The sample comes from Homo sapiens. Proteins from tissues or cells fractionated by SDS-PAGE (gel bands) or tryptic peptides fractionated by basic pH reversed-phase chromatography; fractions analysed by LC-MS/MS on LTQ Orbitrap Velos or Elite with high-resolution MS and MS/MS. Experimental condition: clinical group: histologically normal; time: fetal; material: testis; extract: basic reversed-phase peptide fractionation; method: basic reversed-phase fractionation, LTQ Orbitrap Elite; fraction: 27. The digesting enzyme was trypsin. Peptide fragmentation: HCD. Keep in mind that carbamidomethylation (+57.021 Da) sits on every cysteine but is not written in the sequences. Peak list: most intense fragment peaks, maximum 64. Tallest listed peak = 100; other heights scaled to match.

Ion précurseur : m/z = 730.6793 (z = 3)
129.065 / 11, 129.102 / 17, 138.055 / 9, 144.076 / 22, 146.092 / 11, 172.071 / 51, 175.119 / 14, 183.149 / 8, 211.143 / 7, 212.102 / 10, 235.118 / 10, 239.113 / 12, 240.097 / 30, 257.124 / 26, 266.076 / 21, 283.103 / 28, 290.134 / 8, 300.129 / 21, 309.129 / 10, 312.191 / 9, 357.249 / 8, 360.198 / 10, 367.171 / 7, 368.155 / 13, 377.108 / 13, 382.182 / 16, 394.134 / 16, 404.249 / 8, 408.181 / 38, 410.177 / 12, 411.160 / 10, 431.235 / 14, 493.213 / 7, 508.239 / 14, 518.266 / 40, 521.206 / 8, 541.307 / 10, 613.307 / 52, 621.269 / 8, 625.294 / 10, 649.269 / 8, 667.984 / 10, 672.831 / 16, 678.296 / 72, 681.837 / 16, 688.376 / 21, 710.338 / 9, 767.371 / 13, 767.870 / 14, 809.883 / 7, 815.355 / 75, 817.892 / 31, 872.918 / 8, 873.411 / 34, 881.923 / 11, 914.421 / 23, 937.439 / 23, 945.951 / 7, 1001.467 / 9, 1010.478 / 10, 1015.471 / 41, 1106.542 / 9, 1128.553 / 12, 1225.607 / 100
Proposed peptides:
  [Carbamyl]-QQQQTGNHPITVHCSAGAGR: confident
Calculated monoisotopic mass: 2189.0144 Da | Precursor error: +0.7 ppm | Share of listed intensity explained: 74% | From protein: Receptor-type tyrosine-protein phosphatase epsilon (PTPRE, P23469) | Location: 617-636 | Measured neutral mass: 2189.016 Da | Order not fixed by the main ion series: G6-N7, G17-G19
Marked peaks: 1225.607 y12; 815.355 y8; 678.296 y7; 613.307 y12++; 172.071 b1; 1015.471 y10; 518.266 y6; 408.181 y8++; 873.411 y17-NH3++; 817.892 y16++; 283.103 b2-NH3; 257.124 int(QQ); 937.439 y18-NH3++; 914.421 y9; 144.076 a1; 300.129 b2; 672.831 y13-H2O++; 681.837 y13++; 767.870 y15++ M+1; 508.239 y10++; 431.235 y5; 175.119 y1; 767.371 y15++; 410.177 b3-H2O; 1128.553 y11; 129.065 int(AG); 881.923 y17++; 360.198 y4; 235.118 int(HP); 309.129 int(GNH); 411.160 b3-NH3; 1001.467 y19-NH3++; 312.191 int(PIT); 872.918 y17-H2O++; 183.149 int(PI-CO); 945.951 y18++; 211.143 int(PI)